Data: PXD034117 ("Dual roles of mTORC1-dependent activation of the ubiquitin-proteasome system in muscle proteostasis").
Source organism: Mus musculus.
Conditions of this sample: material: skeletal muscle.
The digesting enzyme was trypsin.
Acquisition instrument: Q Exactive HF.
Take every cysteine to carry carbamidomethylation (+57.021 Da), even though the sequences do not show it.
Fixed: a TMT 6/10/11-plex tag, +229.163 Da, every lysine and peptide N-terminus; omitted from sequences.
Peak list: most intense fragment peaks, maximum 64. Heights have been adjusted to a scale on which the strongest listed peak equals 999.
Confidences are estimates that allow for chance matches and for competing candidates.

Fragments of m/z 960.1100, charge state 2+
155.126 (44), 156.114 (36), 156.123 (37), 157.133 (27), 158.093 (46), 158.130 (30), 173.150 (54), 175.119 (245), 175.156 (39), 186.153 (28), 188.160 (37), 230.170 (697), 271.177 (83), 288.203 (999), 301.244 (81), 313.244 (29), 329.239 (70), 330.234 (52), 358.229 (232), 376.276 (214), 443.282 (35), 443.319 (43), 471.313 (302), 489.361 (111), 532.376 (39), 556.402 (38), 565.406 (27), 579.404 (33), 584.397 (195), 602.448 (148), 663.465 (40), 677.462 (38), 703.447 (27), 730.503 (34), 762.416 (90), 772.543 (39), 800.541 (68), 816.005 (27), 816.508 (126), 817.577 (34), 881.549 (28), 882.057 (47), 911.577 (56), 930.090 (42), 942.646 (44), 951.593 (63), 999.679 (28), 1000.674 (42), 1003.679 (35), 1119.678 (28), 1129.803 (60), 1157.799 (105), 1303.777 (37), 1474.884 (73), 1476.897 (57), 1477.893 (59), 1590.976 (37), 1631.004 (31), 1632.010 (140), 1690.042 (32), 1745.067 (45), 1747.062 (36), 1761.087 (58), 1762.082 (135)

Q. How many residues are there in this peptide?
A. It has 10 residues.

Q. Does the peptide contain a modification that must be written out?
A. Negative.

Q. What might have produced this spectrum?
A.
#1 VNKKPVYDLR: high

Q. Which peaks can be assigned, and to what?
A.
m/z 158.09: y1-NH3
m/z 175.12: y1
m/z 230.17: tag ion
m/z 271.18: y2-NH3
m/z 288.20: y2
m/z 301.24: a1
m/z 329.24: b1
m/z 443.28: b2
m/z 677.46: b6(2+)
m/z 762.42: y6
m/z 772.54: a3
m/z 800.54: b3
m/z 816.51: b8(2+)
m/z 951.59: parent-NH3(2+)
m/z 1119.68: y7
m/z 1129.80: a4
m/z 1157.80: b4
m/z 1590.98: y9
m/z 1632.01: b8

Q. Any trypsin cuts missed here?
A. 1, C-terminal to K3.

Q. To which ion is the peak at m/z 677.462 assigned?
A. You are looking at b6(2+) at m/z 677.462, which corresponds to the first 6 residues (VNKKPV), charge 2+.